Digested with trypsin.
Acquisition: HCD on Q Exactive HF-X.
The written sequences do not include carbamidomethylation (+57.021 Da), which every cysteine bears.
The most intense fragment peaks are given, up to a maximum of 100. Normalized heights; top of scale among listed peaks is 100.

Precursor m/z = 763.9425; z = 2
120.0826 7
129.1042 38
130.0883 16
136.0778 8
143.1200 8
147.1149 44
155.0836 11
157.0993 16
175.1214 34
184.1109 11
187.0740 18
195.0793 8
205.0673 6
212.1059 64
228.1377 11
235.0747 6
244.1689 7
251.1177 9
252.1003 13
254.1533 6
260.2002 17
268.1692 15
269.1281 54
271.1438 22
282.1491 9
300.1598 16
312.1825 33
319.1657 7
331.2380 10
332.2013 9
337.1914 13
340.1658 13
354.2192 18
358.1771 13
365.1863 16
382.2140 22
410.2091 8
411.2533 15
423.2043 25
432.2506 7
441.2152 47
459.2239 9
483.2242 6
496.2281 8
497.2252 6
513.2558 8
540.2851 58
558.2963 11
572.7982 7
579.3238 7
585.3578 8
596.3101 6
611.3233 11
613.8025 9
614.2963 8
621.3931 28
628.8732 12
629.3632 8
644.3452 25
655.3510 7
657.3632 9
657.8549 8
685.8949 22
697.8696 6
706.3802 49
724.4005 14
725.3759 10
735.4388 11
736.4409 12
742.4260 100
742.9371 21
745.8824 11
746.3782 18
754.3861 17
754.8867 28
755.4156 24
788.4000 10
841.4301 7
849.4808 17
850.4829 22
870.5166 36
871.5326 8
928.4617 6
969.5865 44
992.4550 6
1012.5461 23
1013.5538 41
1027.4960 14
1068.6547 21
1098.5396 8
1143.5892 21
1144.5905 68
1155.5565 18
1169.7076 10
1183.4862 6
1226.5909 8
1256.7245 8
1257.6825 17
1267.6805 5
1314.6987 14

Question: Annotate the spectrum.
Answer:
ion	m/z
a1	129.1042
y1-NH3	130.0883
y1	147.1149
b1	157.0993
y2	260.2002
b2	271.1438
y3	331.2380
b3-H2O	340.1658
b3	358.1771
b4-H2O	441.2152
b4	459.2239
internal PANEA	483.2242
b5-H2O	540.2851
b5	558.2963
y11++	585.3578
internal PANEAI	596.3101
y12++	628.8732
b6	657.3632
y13++	685.8949
y7	742.4260
y8	870.5166
y9	969.5865
y10	1068.6547
y11	1169.7076
b12	1267.6805

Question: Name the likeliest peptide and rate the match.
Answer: (carb)-LNSTVVKPANEAIK (very likely)

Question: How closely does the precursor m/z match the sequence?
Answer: m/z calculated: 763.9305. Resulting error: +15.7 ppm.

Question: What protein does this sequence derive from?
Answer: Large ribosomal subunit protein uL30 (rpmD, A0A2R7ZU34, Carnobacterium divergens), residues 31 to 44.

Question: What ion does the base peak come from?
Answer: Assignment for m/z 742.4260: y7, i.e. the last 7 residues (PANEAIK), charge 1+.

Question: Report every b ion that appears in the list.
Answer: b1, b2, b3, b4, b5, b6 and b12.